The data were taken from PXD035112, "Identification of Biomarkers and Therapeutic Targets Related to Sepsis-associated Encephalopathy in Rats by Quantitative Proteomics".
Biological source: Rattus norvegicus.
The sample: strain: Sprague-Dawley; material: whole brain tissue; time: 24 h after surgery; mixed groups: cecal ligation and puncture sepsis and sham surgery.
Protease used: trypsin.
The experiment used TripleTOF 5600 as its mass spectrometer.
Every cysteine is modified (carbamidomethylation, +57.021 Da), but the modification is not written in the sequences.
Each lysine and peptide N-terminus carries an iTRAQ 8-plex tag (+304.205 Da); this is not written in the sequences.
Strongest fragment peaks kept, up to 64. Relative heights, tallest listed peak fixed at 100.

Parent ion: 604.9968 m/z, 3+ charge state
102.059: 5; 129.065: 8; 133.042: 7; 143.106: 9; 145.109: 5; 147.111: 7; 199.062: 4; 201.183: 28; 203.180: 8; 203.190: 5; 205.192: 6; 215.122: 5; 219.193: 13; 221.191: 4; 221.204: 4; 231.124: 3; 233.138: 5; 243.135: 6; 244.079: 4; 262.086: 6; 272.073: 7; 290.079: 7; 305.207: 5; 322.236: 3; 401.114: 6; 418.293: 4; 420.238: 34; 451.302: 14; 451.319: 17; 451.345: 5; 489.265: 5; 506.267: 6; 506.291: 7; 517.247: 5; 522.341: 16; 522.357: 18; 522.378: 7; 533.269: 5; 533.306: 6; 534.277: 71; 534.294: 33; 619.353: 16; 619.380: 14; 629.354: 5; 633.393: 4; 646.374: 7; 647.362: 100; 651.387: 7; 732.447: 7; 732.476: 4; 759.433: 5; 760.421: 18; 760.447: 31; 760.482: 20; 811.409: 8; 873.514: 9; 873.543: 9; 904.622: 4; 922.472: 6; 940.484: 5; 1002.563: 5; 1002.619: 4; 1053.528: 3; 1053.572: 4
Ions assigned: y1 +K (451.32); y2 +A (522.36); y3 +E (651.39); y5 +EC (940.48); y6 +I (1053.57); b1 +D (420.24); b2 +N (534.28); b3 +I (647.36); b4 +L (760.45); b5 +I (873.54); b6 +E (1002.56); y3-H2O (633.39); y5-H2O (922.47); b2-NH3 (517.25); b3-H2O (629.35); a2 (506.29); a3 (619.38); int IE (243.14); int EC-CO (262.09); int EC (290.08); Imm-C(cam) (133.04)
Best hit: DNILIECEAK (prob. 0.99)
PTMs: only the fixed ones
Calculated mass: 1811.9913 Da
Precursor mass error: -12.5 ppm
Matched intensity: 51%
Cleavages seen: 9 of 9
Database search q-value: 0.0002
From protein: Neurofascin (Nfasc, P97685)
Measured neutral mass: 1811.969 Da